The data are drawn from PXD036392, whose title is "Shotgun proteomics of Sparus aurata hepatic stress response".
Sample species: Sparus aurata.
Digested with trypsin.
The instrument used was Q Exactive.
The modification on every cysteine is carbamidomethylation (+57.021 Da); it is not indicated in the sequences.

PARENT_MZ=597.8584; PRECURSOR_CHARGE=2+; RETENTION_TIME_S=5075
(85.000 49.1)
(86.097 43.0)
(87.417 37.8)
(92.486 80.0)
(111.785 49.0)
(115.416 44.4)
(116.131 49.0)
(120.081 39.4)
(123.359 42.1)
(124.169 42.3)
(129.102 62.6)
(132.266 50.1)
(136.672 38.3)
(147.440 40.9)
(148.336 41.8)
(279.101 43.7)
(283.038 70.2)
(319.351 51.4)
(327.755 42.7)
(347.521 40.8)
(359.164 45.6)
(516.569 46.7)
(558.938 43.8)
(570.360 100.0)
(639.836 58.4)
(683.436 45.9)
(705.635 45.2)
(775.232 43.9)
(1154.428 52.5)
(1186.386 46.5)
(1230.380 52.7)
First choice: VPSDLLPVQVK (confidence 0.60)
Ions assigned: 570.360 [y(5)], 683.436 [y(6)], 129.102 [y(1)-H2O], 86.097 [immonium L/I]